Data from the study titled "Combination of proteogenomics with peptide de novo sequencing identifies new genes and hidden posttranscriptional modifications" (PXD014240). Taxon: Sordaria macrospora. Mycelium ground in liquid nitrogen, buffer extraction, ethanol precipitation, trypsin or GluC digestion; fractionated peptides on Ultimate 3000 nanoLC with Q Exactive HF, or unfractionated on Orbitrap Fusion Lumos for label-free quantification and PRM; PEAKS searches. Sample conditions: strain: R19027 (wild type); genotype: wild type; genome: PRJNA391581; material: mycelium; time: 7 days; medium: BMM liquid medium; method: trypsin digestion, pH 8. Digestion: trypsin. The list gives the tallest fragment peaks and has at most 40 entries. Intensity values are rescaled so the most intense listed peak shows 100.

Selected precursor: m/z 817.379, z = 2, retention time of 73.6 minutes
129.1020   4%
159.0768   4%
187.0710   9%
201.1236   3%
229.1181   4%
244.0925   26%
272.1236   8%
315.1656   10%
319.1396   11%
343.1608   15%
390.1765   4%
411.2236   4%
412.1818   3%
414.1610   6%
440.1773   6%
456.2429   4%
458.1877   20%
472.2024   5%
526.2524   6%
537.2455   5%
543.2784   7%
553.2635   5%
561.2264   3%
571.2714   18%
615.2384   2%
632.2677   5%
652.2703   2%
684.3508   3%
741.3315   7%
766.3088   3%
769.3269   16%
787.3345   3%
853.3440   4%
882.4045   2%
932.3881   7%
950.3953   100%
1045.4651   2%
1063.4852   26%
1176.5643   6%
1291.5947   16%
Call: DAGVDIIPSNDFAHY
Estimated probability: 0.99
Modified residues: none; Backbone bonds with an ion: 12 of 14; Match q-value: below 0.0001; From protein: 5-methyltetrahydropteroyltriglutamate--homocysteine S-methyltransferase (SMACR_05345, A0A8S8ZWH3); Peptide ends: one end was not made by the enzyme; Order not shown by the fragments: D1-A2, H14-Y15
What each peak is: a2 (159.0768), b2 (187.0710), int DI-CO (201.1236), int DI (229.1181), b3 (244.0925), int GVD (272.1236), a4 (315.1656), y2 (319.1396), b4 (343.1608), y3 (390.1765), int PSND (414.1610), b5-H2O (440.1773), b5 (458.1877), y4 (537.2455), a6 (543.2784), b6-H2O (553.2635), int PSNDF (561.2264), b6 (571.2714), int PSNDFA (632.2677), y5 (652.2703), b7 (684.3508), y6 (766.3088), y7 (853.3440), y8-H2O (932.3881), y8 (950.3953), y9-H2O (1045.4651), y9 (1063.4852), y10 (1176.5643), y11 (1291.5947)